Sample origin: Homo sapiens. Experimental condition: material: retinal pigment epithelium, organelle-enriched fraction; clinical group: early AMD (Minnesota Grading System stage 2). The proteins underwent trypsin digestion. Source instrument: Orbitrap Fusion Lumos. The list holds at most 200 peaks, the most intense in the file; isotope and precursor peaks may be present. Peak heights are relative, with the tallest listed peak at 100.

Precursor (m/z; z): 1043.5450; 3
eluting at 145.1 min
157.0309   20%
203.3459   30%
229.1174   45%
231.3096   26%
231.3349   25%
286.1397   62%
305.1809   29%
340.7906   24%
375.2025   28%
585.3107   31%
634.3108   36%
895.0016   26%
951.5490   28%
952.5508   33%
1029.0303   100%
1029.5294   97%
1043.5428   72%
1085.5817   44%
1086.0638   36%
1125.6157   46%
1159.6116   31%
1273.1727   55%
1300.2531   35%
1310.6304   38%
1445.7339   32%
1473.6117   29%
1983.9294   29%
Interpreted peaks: 305.18 (y3 +TGK), 634.31 (y6 +AEE), 1445.73 (y13), 1029.03 (y20++), 1085.58 (y21++ +L), 229.12 (b2 +VE), 286.14 (b3 +G), 585.31 (b5 +LW), 375.20 (internal NLF), 1029.53 (y20++ iso1)
Best match: VEGLWNLFLPAVSGLSHVDYALIAEETGK
Est. probability: 90%
Modifications: none
Chemical formula: C145H222N34O43
Precursor mass error: -3.1 ppm
Share of listed intensity explained: 46%
Backbone bonds with an ion: 8 of 28
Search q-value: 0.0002
Protein: Acyl-CoA dehydrogenase family member 11 (ACAD11, Q709F0)
Position in protein: 430-458
Taxon: Homo sapiens
Observed mass: 3127.613 Da
Order not shown by the fragments: V1-E2, L4-W5, N6-F8, P10-S16, H17-I23, A24-E26, T27-K29